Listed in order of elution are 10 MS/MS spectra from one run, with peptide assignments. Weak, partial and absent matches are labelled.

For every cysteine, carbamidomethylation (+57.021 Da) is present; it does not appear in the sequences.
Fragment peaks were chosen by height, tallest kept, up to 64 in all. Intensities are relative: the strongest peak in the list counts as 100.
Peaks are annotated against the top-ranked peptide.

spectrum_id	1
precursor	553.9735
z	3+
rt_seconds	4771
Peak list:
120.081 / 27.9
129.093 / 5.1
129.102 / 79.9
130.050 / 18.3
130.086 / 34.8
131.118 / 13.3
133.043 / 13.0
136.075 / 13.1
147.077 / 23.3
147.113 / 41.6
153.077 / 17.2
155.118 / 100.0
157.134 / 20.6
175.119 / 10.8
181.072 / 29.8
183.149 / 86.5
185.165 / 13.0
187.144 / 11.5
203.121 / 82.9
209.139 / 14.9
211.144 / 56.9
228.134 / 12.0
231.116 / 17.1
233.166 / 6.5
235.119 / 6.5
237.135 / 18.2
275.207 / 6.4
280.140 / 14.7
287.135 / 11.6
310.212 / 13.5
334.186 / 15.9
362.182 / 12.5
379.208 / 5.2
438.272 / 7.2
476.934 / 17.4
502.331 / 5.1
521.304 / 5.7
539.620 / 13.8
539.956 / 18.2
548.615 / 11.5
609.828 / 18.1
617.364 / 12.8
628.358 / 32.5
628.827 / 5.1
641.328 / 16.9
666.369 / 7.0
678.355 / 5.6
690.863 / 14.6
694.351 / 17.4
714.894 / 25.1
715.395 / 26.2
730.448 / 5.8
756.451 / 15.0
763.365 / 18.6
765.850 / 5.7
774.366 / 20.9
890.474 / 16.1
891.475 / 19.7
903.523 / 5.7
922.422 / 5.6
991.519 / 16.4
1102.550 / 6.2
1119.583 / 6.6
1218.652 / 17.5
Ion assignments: 147.113 -> y1, 275.207 -> y2, 502.331 -> y4, 617.364 -> y5, 730.448 -> y6, 890.474 -> y7, 991.519 -> y8, 1119.583 -> y9, 1218.652 -> y10, 609.828 -> y10^2, 666.369 -> y11^2, 714.894 -> y12^2, 476.934 -> y12^3, 231.116 -> b2, 129.102 -> y1-H2O, 130.086 -> y1-NH3, 1102.550 -> y9-NH3, 203.121 -> a2, 310.212 -> int PIV, 438.272 -> int PIVQ, 133.043 -> imm(C(cam)), 715.395 -> y12^2+i, 891.475 -> y7+i
First choice: VMPIVQTCLDNIKK as its M+1 isotope - 0.99

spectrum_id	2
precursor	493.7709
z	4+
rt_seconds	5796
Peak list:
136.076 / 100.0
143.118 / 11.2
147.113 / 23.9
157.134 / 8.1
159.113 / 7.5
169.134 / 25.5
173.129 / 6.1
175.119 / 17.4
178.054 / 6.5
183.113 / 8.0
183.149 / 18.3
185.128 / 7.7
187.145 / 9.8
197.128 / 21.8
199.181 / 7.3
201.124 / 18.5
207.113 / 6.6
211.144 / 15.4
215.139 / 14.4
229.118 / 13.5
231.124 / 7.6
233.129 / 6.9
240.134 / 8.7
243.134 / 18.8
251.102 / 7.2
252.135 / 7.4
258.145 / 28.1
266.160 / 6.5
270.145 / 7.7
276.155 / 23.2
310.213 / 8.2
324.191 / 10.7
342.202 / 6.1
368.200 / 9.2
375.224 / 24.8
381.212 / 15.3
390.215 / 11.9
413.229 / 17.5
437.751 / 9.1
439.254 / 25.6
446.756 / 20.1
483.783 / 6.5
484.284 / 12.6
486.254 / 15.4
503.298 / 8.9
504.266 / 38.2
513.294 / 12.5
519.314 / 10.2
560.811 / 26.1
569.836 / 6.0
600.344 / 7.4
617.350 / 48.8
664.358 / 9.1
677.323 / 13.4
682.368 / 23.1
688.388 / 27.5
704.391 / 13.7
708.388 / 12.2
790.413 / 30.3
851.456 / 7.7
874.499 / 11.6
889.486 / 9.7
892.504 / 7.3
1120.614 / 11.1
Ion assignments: 147.113 -> y1, 276.155 -> y2, 375.224 -> y3, 504.266 -> y4, 617.350 -> y5, 688.388 -> y6, 851.456 -> y7, 266.160 -> b2, 413.229 -> b3, 682.368 -> b6, 390.215 -> b7^2, 892.504 -> b8, 446.756 -> b8^2, 503.298 -> b9^2, 1120.614 -> b10, 560.811 -> b10^2, 258.145 -> y2-H2O, 486.254 -> y4-H2O, 664.358 -> b6-H2O, 381.212 -> b7-H2O^2, 874.499 -> b8-H2O, 437.751 -> b8-H2O^2, 790.413 -> b14-NH3^2, 157.134 -> int AL-CO, 183.149 -> int PL-CO, 185.128 -> int AL, 201.124 -> int LD-CO, 211.144 -> int PL, 215.139 -> int LE-CO, 229.118 -> int LD, 243.134 -> int LE, 252.135 -> int PAT-H2O, 270.145 -> int PAT, 342.202 -> int LLD, 439.254 -> int PLLD, 136.076 -> imm(Y)
First choice: KHFPATPLLDYALEVEK as its M+1 isotope - 0.99

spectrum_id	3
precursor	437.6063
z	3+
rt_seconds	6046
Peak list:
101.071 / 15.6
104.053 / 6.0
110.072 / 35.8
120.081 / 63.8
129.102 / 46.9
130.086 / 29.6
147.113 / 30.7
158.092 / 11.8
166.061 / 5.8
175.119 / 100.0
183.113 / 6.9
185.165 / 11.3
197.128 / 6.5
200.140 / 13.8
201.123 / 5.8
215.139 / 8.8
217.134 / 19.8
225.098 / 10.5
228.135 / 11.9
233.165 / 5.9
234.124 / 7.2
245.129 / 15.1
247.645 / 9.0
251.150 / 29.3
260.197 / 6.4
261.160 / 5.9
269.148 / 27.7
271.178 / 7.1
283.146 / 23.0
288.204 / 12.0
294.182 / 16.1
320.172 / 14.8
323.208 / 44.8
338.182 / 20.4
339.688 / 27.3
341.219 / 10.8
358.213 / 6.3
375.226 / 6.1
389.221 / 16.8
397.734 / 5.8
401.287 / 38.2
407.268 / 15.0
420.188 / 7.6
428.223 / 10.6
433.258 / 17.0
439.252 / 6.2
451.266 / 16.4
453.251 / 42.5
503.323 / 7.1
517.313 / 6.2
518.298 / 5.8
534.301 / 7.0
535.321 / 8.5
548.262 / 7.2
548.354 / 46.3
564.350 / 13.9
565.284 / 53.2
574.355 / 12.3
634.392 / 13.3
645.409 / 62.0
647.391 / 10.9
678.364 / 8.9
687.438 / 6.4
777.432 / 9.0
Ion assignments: 175.119 -> y1, 288.204 -> y2, 401.287 -> y3, 548.354 -> y4, 645.409 -> y5, 323.208 -> y5^2, 251.150 -> b2, 338.182 -> b3, 451.266 -> b4, 564.350 -> b5, 158.092 -> y1-NH3, 271.178 -> y2-NH3, 320.172 -> b3-H2O, 433.258 -> b4-H2O, 217.134 -> b4-H2O^2, 647.391 -> b6-H2O, 183.113 -> int SI-H2O, 197.128 -> int LT-H2O, 201.123 -> int SI, 215.139 -> int LT, 225.098 -> int HS, 233.165 -> int FL-CO, 245.129 -> int PF, 261.160 -> int FL, 358.213 -> int PFL, 110.072 -> imm(H), 120.081 -> imm(F)
First choice: LHSILTPFLLR as its M+1 isotope - 0.99

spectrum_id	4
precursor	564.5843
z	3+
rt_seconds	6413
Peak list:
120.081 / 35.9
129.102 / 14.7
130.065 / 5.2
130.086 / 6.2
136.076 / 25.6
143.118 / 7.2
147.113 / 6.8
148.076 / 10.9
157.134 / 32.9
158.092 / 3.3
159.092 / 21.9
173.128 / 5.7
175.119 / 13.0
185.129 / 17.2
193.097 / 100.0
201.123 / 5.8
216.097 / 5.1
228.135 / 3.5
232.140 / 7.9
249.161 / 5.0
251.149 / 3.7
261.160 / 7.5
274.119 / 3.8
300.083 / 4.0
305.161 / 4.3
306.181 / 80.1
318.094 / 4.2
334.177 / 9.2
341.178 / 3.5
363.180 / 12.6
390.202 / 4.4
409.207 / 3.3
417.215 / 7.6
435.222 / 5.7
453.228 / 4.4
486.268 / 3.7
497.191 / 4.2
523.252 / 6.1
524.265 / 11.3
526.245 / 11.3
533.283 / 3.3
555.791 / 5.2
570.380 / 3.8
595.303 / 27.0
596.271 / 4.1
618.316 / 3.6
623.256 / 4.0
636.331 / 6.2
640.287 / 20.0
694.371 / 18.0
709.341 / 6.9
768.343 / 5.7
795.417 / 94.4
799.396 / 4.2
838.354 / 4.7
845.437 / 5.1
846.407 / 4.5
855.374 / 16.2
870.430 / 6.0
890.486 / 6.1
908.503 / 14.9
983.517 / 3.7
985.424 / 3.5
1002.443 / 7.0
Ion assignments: 175.119 -> y1, 232.140 -> y2, 363.180 -> y3, 526.245 -> y4, 640.287 -> y5, 768.343 -> y6, 855.374 -> y7, 1002.443 -> y8, 185.129 -> b2, 158.092 -> y1-NH3, 623.256 -> y5-NH3, 838.354 -> y7-NH3, 985.424 -> y8-NH3, 157.134 -> a2, 300.083 -> int DSD-H2O, 318.094 -> int DSD, 120.081 -> imm(F), 136.076 -> imm(Y), 159.092 -> imm(W)
First choice: ALDSDWFSQNYMGR as its M+2 isotope - 0.99

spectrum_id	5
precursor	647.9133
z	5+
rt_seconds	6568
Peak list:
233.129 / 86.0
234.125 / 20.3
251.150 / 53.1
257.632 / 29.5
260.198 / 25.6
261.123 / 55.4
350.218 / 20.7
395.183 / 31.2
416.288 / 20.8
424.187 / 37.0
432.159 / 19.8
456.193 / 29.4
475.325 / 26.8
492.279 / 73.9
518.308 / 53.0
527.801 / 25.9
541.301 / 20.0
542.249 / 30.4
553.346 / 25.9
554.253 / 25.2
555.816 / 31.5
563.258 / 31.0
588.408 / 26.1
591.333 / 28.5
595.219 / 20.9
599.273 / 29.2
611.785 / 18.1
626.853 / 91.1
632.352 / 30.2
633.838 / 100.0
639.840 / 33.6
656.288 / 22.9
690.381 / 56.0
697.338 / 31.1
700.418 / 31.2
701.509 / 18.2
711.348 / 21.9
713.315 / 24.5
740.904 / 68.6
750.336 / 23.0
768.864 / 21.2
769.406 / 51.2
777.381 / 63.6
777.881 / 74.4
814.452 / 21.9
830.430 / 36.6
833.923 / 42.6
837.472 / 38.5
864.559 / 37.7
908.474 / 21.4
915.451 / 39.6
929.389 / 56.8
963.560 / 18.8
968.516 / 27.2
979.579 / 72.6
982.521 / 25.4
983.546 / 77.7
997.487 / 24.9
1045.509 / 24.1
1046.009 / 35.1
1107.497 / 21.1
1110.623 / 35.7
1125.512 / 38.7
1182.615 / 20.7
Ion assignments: 260.198 -> y2, 416.288 -> y4, 553.346 -> y5, 700.418 -> y6, 837.472 -> y7, 968.516 -> y8, 1182.615 -> y10, 777.381 -> y13^2, 833.923 -> y14^2, 915.451 -> y15^2, 1045.509 -> y17^2, 697.338 -> y17^3, 395.183 -> b3, 542.249 -> b4, 599.273 -> b5, 656.288 -> b6, 713.315 -> b7, 929.389 -> b9, 711.348 -> y12-H2O^2, 768.864 -> y13-NH3^2, 456.193 -> b9-H2O^2, 1125.512 -> b11-H2O, 563.258 -> b11-H2O^2, 611.785 -> b12-H2O^2, 424.187 -> int PYY, 777.881 -> y13^2+i, 1046.009 -> y17^2+i
First choice: HAWFGGGTDLTPYYLNEQDVMHFHGVLK as its M+3 isotope - 0.99

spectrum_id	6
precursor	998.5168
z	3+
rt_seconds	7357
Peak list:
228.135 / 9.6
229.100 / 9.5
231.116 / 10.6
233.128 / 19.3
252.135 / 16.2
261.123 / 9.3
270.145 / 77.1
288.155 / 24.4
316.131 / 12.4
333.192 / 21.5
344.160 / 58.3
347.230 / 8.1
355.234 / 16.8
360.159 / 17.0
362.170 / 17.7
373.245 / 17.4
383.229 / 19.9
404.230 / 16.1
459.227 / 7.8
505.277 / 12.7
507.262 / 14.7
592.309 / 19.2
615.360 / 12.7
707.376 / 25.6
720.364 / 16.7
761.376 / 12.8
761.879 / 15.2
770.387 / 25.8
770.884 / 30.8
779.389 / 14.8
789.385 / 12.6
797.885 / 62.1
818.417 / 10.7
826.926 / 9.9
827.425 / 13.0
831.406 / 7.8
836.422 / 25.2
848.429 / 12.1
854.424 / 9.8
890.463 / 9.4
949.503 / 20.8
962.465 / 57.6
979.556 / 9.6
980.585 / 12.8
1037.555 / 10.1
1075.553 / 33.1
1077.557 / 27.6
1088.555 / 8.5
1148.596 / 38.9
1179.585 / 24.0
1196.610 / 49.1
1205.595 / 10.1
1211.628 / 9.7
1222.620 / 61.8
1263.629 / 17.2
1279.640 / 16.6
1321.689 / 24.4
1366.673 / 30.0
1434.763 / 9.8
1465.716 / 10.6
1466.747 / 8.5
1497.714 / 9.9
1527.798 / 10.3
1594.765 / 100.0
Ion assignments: 333.192 -> y2, 404.230 -> y3, 505.277 -> y4, 592.309 -> y5, 720.364 -> y6, 848.429 -> y7, 962.465 -> y8, 1075.553 -> y9, 1222.620 -> y10, 1321.689 -> y11, 1434.763 -> y12, 228.135 -> b2, 979.556 -> b9, 1196.610 -> b11, 779.389 -> b14^2, 831.406 -> y7-NH3, 1205.595 -> y10-NH3, 1179.585 -> b11-NH3, 770.387 -> b14-H2O^2, 770.884 -> b14-NH3^2, 826.926 -> b15-H2O^2, 827.425 -> b15-NH3^2, 344.160 -> int PYT-H2O, 362.170 -> int PYT
First choice: QVTLLSHSLGCPYTLVFLNQQSTAWK as its M+2 isotope - 0.99

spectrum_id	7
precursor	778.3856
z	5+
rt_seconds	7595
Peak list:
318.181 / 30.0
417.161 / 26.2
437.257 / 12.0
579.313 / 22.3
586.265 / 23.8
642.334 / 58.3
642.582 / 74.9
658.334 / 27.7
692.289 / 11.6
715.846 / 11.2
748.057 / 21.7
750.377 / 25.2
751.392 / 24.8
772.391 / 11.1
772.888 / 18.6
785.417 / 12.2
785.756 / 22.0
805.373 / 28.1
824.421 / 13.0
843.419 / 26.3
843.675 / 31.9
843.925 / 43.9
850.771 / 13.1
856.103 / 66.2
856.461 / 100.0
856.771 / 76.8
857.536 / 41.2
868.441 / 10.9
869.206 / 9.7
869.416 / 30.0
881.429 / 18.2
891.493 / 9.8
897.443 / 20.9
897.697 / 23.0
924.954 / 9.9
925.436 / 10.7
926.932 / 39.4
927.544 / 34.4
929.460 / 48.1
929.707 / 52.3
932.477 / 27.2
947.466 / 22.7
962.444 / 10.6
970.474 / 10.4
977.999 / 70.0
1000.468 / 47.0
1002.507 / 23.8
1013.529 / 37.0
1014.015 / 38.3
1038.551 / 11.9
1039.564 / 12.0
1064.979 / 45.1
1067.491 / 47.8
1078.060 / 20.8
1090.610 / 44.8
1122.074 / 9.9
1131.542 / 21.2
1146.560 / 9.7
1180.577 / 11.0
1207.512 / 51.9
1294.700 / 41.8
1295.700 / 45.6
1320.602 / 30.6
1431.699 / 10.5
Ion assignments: 751.392 -> y6, 1002.507 -> y8, 1131.542 -> y9, 658.334 -> y11^2, 715.846 -> y12^2, 772.391 -> y13^2, 929.460 -> y16^2, 977.999 -> y17^2, 1013.529 -> y18^2, 785.417 -> y21^3, 856.103 -> y23^3, 417.161 -> b4, 1207.512 -> b11, 1320.602 -> b12, 881.429 -> b25^3, 772.888 -> y13^2+i, 785.756 -> y21^3+i
First choice: TAEDVGFDKEDIPDLSKAPNSLLDALENHYQALEK as its M+2 isotope - 0.85

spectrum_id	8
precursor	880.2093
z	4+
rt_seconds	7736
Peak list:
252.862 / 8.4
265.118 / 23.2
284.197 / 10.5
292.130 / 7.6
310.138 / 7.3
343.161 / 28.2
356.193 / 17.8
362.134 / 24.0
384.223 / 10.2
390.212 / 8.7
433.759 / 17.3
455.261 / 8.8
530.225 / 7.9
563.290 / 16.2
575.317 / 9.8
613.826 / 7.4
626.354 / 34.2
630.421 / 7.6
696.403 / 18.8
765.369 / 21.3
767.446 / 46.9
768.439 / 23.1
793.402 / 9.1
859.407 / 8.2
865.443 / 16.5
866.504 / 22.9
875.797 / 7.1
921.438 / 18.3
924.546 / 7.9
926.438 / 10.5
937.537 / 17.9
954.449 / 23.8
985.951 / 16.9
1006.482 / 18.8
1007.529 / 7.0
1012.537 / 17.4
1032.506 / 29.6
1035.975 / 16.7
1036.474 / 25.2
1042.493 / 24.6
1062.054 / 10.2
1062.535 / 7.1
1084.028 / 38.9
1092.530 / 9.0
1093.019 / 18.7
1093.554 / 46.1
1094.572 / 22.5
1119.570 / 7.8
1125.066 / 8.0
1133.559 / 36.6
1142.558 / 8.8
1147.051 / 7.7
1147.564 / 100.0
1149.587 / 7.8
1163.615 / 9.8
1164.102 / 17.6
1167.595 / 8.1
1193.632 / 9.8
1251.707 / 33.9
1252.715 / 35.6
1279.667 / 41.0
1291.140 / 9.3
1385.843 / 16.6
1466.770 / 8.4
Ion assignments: 630.421 -> y6, 924.546 -> y8, 1251.707 -> y11, 626.354 -> y11^2, 696.403 -> b6, 767.446 -> b7, 384.223 -> b7^2, 866.504 -> b8, 433.759 -> b8^2, 937.537 -> b9, 1084.028 -> b19^2, 1133.559 -> b20^2, 575.317 -> b11-H2O^2, 1125.066 -> b20-NH3^2, 284.197 -> int IAV, 1252.715 -> y11+i
First choice: LRESPIAVATEQANEQHYEVPTEFFLTVLGK as its M+1 isotope - 0.90

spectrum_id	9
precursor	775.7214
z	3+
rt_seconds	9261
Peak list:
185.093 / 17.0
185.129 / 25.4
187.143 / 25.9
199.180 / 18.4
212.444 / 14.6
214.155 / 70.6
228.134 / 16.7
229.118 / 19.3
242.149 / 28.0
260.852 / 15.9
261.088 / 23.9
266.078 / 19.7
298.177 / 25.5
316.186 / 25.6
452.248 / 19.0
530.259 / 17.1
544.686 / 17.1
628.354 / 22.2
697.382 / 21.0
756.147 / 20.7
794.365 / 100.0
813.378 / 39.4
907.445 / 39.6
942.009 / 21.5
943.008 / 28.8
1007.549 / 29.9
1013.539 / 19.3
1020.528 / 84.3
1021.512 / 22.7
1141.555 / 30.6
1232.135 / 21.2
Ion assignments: 813.378 -> y7, 1141.555 -> y10, 794.365 -> b6, 907.445 -> b7, 1020.528 -> b8
First choice: RFFPMDLLYNTLDAMSYVK as its M+1 isotope - 0.90

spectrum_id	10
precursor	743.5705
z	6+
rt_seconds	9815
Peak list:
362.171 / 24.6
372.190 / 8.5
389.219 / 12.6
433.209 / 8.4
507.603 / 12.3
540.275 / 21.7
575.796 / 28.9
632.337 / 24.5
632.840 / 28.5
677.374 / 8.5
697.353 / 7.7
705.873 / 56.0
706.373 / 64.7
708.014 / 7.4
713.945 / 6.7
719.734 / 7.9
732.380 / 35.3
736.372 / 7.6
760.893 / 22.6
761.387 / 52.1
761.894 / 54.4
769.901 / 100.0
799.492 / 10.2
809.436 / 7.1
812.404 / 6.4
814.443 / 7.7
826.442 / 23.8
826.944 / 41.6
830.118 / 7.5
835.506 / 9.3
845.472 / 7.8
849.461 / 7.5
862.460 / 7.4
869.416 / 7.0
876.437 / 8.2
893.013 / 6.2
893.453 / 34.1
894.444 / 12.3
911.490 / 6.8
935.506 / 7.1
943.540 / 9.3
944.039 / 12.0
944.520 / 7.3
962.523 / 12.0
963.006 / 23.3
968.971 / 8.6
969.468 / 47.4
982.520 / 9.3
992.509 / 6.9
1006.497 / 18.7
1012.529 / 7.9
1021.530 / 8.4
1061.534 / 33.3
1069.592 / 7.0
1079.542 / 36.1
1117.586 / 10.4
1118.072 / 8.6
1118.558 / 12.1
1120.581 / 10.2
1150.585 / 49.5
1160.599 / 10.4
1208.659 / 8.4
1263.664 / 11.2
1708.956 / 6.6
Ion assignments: 677.374 -> y5, 893.453 -> y7, 992.509 -> y8, 1079.542 -> y9, 540.275 -> y9^2, 1150.585 -> y10, 575.796 -> y10^2, 1263.664 -> y11, 632.337 -> y11^2, 705.873 -> y12^2, 769.901 -> y13^2, 826.442 -> y14^2, 963.006 -> y17^2, 1012.529 -> y18^2, 1120.581 -> y30^3, 362.171 -> b3, 433.209 -> b4, 732.380 -> b6, 869.416 -> b7, 982.520 -> b8, 1208.659 -> b10, 911.490 -> b24^3, 876.437 -> y7-NH3, 1061.534 -> y9-H2O, 697.353 -> y12-NH3^2, 760.893 -> y13-H2O^2, 761.387 -> y13-NH3^2, 389.219 -> int IQF, 632.840 -> y11^2+i, 706.373 -> y12^2+i, 761.894 -> y13-NH3^2+i, 826.944 -> y14^2+i
First choice: FVDAIWHLLLSTSNNIKHDLLVSN(+0.98)AIQFLASVSERPNYK as its M+2 isotope - 0.50; FVDAIWHLLLSTSNNIKHDLLVSNAIQFLASVSERPNYK as its M+3 isotope - 0.35

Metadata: This one is from Nematostella vectensis. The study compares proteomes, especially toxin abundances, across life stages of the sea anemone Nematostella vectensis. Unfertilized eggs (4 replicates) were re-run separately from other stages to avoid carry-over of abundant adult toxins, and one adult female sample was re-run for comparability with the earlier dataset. enzyme=trypsin. Acquisition details: instrument Q Exactive, fragmentation HCD.